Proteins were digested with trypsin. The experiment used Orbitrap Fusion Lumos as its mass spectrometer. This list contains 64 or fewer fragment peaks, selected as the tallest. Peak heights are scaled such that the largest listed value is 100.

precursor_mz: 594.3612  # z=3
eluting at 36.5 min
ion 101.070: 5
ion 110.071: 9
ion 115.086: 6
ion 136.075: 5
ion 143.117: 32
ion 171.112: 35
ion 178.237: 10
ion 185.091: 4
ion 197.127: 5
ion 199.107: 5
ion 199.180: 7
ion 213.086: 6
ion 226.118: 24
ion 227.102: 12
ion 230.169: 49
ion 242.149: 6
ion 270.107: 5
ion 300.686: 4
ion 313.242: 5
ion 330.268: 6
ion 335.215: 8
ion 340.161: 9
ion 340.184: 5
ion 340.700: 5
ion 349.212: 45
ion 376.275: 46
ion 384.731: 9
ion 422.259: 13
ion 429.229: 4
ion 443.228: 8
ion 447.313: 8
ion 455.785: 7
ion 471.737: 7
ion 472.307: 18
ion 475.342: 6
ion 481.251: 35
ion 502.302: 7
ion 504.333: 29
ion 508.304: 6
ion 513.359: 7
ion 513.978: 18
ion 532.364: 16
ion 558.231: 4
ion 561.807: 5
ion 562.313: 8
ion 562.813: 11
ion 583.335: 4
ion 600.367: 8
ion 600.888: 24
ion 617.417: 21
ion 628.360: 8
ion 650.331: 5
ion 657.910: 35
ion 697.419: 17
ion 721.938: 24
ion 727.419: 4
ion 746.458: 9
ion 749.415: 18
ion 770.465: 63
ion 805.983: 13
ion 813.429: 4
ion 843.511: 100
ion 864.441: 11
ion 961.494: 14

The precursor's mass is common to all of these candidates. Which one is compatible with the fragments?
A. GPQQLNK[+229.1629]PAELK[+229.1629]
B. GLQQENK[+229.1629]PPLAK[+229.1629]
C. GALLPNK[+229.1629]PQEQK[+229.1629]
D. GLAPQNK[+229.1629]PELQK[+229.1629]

D
Matched fragment ions of the b and y series: 1 for A, 5 for B, 4 for C and 13 for D.

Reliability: confident
Ion assignments: 843.511 y5; 770.465 y9^2; 230.169 intact tag; 376.275 y1; 657.910 y7^2; 171.112 b2; 143.117 a2; 504.333 y2; 600.888 y6^2; 226.118 internal PQ; 721.938 y8^2; 617.417 y3; 513.978 y9^3; 472.307 internal NK[+229.1629]; 697.419 internal PQNK[+229.1629]; 805.983 y10^2; 422.259 y5^2; 227.102 internal PE; 746.458 y4; 340.161 internal PQN; 600.367 internal QNK[+229.1629]; 242.149 b3; 101.070 Q immonium; 340.184 internal PEL; 199.107 internal PE-CO